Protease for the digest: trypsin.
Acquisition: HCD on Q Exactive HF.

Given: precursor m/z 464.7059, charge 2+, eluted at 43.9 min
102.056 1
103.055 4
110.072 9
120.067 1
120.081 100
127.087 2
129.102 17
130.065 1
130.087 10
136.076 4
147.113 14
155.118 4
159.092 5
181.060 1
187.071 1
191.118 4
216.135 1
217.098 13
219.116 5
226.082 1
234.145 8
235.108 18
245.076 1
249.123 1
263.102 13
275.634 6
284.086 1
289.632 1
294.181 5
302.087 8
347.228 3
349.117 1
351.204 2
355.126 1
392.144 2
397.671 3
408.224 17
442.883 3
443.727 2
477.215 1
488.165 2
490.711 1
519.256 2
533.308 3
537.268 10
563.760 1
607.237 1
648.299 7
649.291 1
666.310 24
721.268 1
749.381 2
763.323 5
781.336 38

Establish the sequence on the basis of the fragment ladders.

Precursor m/z 464.7059, charge 2+, neutral mass 927.397 Da.

Reading from the C-terminal end, the y series starts at water plus a proton (19.018):
y1 147.113: +128.095 = K
y2 294.181: +147.068 = F
y3 351.204: +57.023 = G
y4 408.224: +57.020 = G
y5 537.268: +129.044 = E
y6 666.310: +129.042 = E
y7 781.336: +115.026 = D
Going from the last y ion to the whole peptide (MH+): 147.07 = F

b series from the N-terminal end, starting value H+ (1.007):
b2 263.102: +262.095 = a gap that could be D + F, or M + M
b3 392.144: +129.042 = E

FDEEGGFK, calculated mass 927.397 Da, is the peptide that was matched.

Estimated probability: 99%
Peak identities: 147.113 is y1 | 294.181 is y2 | 351.204 is y3 | 408.224 is y4 | 537.268 is y5 | 666.310 is y6 | 781.336 is y7 | 263.102 is b2 | 392.144 is b3 | 129.102 is y1-H2O | 130.087 is y1-NH3 | 519.256 is y5-H2O | 648.299 is y6-H2O | 763.323 is y7-H2O | 235.108 is a2 | 187.071 is internal-EG | 245.076 is internal-DE | 102.056 is imm E | 120.081 is imm F